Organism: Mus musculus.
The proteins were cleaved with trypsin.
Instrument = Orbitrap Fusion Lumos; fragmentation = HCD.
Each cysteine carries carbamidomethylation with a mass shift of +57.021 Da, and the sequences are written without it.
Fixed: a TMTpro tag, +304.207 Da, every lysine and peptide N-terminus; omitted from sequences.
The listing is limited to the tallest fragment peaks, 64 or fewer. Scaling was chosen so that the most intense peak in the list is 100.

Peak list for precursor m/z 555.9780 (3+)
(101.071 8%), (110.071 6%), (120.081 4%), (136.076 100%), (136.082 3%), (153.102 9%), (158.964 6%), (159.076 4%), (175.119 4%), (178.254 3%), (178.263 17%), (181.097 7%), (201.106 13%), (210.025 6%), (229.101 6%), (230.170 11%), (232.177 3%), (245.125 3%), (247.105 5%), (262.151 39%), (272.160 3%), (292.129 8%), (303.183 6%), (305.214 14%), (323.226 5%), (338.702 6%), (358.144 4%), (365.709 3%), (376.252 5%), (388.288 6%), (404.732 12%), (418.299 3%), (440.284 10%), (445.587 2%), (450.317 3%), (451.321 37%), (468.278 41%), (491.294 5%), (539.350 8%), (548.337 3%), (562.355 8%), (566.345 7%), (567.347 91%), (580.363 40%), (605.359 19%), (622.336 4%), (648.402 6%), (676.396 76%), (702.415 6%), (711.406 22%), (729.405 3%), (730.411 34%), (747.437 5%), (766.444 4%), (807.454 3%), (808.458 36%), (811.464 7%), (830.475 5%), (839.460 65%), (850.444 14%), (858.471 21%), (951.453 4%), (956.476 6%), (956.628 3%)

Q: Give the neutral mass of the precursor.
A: A neutral mass of 1664.912 Da follows from (m/z − 1.00728) × 3.

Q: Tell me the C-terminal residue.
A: Residue: lysine (K).

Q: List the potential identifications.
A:
1) YVYQPMEK [0.99]

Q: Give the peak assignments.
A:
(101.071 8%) immonium Q, (110.071 6%) ?, (120.081 4%) ?, (136.076 100%) immonium Y, (136.082 3%) ?, (153.102 9%) ?, (158.964 6%) ?, (159.076 4%) ?, (175.119 4%) ?, (178.254 3%) ?, (178.263 17%) ?, (181.097 7%) ?, (201.106 13%) int PM-CO, (210.025 6%) ?, (229.101 6%) int PM, (230.170 11%) ?, (232.177 3%) ?, (245.125 3%) ?, (247.105 5%) ?, (262.151 39%) ?, (272.160 3%) ?, (292.129 8%) int YQ, (303.183 6%) ?, (305.214 14%) intact tag, (323.226 5%) ?, (338.702 6%) ?, (358.144 4%) int PME, (365.709 3%) ?, (376.252 5%) ?, (388.288 6%) ?, (404.732 12%) y4++, (418.299 3%) ?, (440.284 10%) a1, (445.587 2%) ?, (450.317 3%) ?, (451.321 37%) y1, (468.278 41%) b1, (491.294 5%) ?, (539.350 8%) a2, (548.337 3%) ?, (562.355 8%) y2-H2O, (566.345 7%) ?, (567.347 91%) b2, (580.363 40%) y2, (605.359 19%) ?, (622.336 4%) ?, (648.402 6%) ?, (676.396 76%) ?, (702.415 6%) a3, (711.406 22%) y3, (729.405 3%) ?, (730.411 34%) b3, (747.437 5%) ?, (766.444 4%) ?, (807.454 3%) ?, (808.458 36%) y4, (811.464 7%) ?, (830.475 5%) a4, (839.460 65%) ?, (850.444 14%) ?, (858.471 21%) b4, (951.453 4%) ?, (956.476 6%) ?, (956.628 3%) ?

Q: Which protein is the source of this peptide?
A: Coatomer subunit delta (Arcn1, Q5XJY5), residues 56 to 63.

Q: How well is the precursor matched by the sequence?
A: Against the calculated m/z of 555.9770, the error is +1.7 ppm.

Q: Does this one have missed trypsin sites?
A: None present.